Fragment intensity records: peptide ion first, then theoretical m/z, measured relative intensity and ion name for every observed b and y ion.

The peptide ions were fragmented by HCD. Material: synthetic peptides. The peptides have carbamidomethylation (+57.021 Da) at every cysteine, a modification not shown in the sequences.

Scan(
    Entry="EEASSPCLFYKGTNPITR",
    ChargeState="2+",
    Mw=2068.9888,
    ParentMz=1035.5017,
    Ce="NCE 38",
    peaks={1566.810: (54.0, "y13"), 1469.757: (17.0, "y12"), 1309.726: (26.0, "y11"), 1196.642: (86.0, "y10"), 1049.574: (84.0, "y9"), 886.510: (69.0, "y8"), 758.416: (100.0, "y7"), 701.394: (12.0, "y6"), 600.346: (12.0, "y5"), 525.291: (8.0, "y9++"), 486.303: (46.0, "y4"), 330.130: (13.0, "b3"), 276.167: (13.0, "y2"), 259.092: (55.0, "b2"), 175.119: (37.0, "y1")}
)

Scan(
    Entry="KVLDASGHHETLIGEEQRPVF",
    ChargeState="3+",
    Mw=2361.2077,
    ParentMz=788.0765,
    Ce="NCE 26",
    peaks={1288.690: (19.3, "y11"), 1187.642: (14.8, "y10"), 1117.564: (39.8, "y20++"), 1074.558: (37.5, "y9"), 1068.029: (92.1, "y19++"), 1011.487: (36.4, "y18++"), 1001.011: (11.4, "b18++"), 961.474: (100.0, "y8"), 953.974: (28.4, "y17++"), 945.490: (8.0, "b9"), 918.455: (8.0, "y16++"), 904.452: (14.8, "y7"), 858.931: (10.2, "b16++"), 808.431: (18.2, "b8"), 794.410: (8.0, "b15++"), 777.899: (12.5, "y13++"), 775.410: (14.8, "y6"), 729.889: (13.6, "b14++"), 701.378: (70.5, "b13++"), 646.367: (15.9, "y5"), 644.848: (75.0, "y11++"), 588.294: (44.3, "b11++"), 537.770: (47.7, "b10++"), 518.309: (8.0, "y4"), 473.249: (22.7, "b9++"), 456.282: (10.2, "b4"), 362.207: (10.2, "y3"), 341.255: (10.2, "b3"), 228.171: (15.9, "b2"), 166.086: (28.4, "y1")}
)

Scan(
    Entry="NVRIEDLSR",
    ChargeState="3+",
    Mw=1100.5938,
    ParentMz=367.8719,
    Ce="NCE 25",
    peaks={732.389: (6.0, "y6"), 727.373: (7.0, "b6"), 619.305: (10.0, "y5"), 612.346: (2.0, "b5"), 494.283: (57.0, "y8++"), 490.262: (68.0, "y4"), 483.304: (4.0, "b4"), 444.749: (100.0, "y7++"), 375.235: (49.0, "y3"), 370.220: (7.0, "b3"), 366.698: (2.0, "y6++"), 262.151: (80.0, "y2"), 245.635: (3.0, "y4++"), 214.119: (4.0, "b2"), 188.121: (6.0, "y3++"), 185.614: (2.0, "b3++"), 175.119: (11.0, "y1")}
)

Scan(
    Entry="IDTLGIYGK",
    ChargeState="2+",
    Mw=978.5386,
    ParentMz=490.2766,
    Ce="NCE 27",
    peaks={866.462: (79.0, "y8"), 751.435: (100.0, "y7"), 650.387: (32.0, "y6"), 537.303: (91.0, "y5"), 500.271: (6.0, "b5"), 480.282: (8.0, "y4"), 443.250: (2.0, "b4"), 376.221: (4.0, "y7++"), 367.198: (44.0, "y3"), 330.166: (32.0, "b3"), 325.697: (3.0, "y6++"), 229.118: (86.0, "b2"), 204.134: (19.0, "y2"), 147.113: (5.0, "y1")}
)

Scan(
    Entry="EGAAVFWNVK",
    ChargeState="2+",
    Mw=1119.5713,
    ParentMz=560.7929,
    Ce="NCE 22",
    peaks={934.515: (3.0, "y8"), 863.477: (12.0, "y7"), 792.440: (26.0, "y6"), 693.372: (100.0, "y5"), 575.282: (2.0, "b6"), 546.303: (26.0, "y4"), 467.761: (2.0, "y8++"), 432.242: (3.0, "y7++"), 428.214: (11.0, "b5"), 396.724: (5.0, "y6++"), 360.224: (8.0, "y3"), 329.146: (12.0, "b4"), 258.108: (12.0, "b3"), 246.181: (3.0, "y2"), 187.071: (6.0, "b2"), 147.113: (5.0, "y1")}
)

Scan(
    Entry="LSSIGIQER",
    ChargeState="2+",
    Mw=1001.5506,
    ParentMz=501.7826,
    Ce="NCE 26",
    peaks={889.474: (27.0, "y8"), 802.442: (51.0, "y7"), 715.410: (18.0, "y6"), 602.326: (100.0, "y5"), 545.304: (13.0, "y4"), 458.261: (2.0, "b5"), 445.241: (1.0, "y8++"), 432.220: (15.0, "y3"), 401.725: (4.0, "y7++"), 401.239: (2.0, "b4"), 358.208: (4.0, "y6++"), 304.162: (3.0, "y2"), 288.155: (6.0, "b3"), 201.123: (26.0, "b2"), 175.119: (3.0, "y1")}
)

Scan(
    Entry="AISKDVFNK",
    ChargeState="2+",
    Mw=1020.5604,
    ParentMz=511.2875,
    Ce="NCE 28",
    peaks={875.462: (4.4, "b8"), 837.446: (100.0, "y7"), 761.419: (8.9, "b7"), 750.414: (13.3, "y6"), 622.320: (22.2, "y5"), 614.351: (8.9, "b6"), 515.282: (6.7, "b5"), 507.293: (11.1, "y4"), 475.769: (15.6, "y8++"), 419.227: (46.7, "y7++"), 408.224: (8.9, "y3"), 375.711: (4.4, "y6++"), 272.160: (4.4, "b3"), 261.156: (11.1, "y2"), 185.128: (22.2, "b2"), 147.113: (11.1, "y1")}
)

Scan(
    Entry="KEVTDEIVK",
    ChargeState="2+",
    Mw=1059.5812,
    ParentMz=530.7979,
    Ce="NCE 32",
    peaks={932.494: (100.0, "y8"), 914.483: (30.4, "b8"), 815.415: (45.6, "b7"), 803.451: (93.7, "y7"), 704.383: (45.6, "y6"), 702.330: (31.6, "b6"), 603.335: (10.1, "y5"), 573.288: (11.4, "b5"), 488.308: (21.5, "y4"), 458.261: (2.5, "b4"), 359.265: (12.7, "y3"), 357.213: (12.7, "b3"), 258.145: (11.4, "b2"), 246.181: (36.7, "y2"), 147.113: (51.9, "y1")}
)